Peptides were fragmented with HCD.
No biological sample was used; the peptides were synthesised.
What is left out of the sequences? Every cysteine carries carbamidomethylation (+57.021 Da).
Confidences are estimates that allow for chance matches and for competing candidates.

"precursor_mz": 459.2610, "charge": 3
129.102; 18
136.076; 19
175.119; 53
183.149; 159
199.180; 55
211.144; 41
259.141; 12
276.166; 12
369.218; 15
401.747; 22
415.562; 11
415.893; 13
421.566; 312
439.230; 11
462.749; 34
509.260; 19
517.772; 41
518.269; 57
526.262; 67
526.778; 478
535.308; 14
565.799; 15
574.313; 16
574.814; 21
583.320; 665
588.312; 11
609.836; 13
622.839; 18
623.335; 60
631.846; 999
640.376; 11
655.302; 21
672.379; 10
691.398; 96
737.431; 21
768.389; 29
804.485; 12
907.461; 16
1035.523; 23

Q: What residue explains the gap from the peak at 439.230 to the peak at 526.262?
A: It works out to 87.032, which fits serine (S) (residue mass 87.032).

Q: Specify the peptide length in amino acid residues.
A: 11 amino acid residues.

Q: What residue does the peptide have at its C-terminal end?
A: That is arginine (R).

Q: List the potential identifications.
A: IPIQRLESYTR
Certainty: high

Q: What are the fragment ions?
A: 631.846 = y10 2+; 583.320 = y9 2+; 526.778 = y8 2+; 421.566 = y10 3+; 183.149 = a2; 526.262 = y4; 623.335 = y10-NH3 2+; 518.269 = y8-NH3 2+; 175.119 = y1; 517.772 = y8-H2O 2+; 211.144 = b2; 462.749 = y7 2+; 768.389 = y6; 1035.523 = y8-NH3; 737.431 = int. PIQRLE; 574.814 = y9-H2O 2+ isotope; 655.302 = y5; 136.076 = Imm-Y; 622.839 = y10-H2O 2+; 574.313 = y9-H2O 2+; 907.461 = y7-NH3; 276.166 = y2; 259.141 = y2-NH3; 439.230 = y3